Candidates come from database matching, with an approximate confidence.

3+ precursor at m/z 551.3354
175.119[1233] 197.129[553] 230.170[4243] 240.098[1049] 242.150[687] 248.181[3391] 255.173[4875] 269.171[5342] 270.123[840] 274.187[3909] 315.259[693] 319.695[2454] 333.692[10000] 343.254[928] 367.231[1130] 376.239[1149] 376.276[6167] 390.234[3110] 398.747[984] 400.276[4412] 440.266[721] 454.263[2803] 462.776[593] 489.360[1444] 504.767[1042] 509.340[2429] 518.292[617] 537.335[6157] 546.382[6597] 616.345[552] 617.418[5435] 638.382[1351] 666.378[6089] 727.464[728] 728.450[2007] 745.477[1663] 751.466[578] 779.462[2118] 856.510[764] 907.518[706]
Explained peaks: 376.276 (y1 +K[+229.1629]), 489.360 (y2 +L), 546.382 (y3 +G), 617.418 (y4 +A), 745.477 (y5 +Q), 343.254 (b1 +[+229.1629]-L), 400.276 (b2 +G), 537.335 (b3 +H), 269.171 (b3²⁺), 666.378 (b4 +E), 333.692 (b4²⁺), 779.462 (b5 +L), 390.234 (b5²⁺), 907.518 (b6 +Q), 454.263 (b6²⁺), 518.292 (b7²⁺ +Q), 728.450 (y5-NH3), 856.510 (y6-NH3), 315.259 (a1), 509.340 (a3), 638.382 (a4), 751.466 (a5), 242.150 (internal-LQ), 230.170 (tag ion)
Call: [+229.1629]-LGHELQQAGLK[+229.1629] - firm
PTMs: a TMT 6/10/11-plex tag on the N-terminus and a TMT 6/10/11-plex tag on K11
Elemental formula: C68[13C]8H128N18[15N]2O20
Monoisotopic mass: 1650.9823 Da
Error: +1.3 ppm
Share of listed intensity explained: 75%
Cleavages seen: 10 of 10
Neutral mass: 1650.984 Da
Residues whose order the peaks leave open: none

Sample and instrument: The sample was taken from Homo sapiens. Sample conditions: material: lung tissue; clinical group: never-smoker lung adenocarcinoma without EGFR or ALK alteration; extract: tryptic peptides, high-pH reversed-phase fraction, global proteome; fraction: 7. The protease here was trypsin. Measured on Q Exactive (HCD).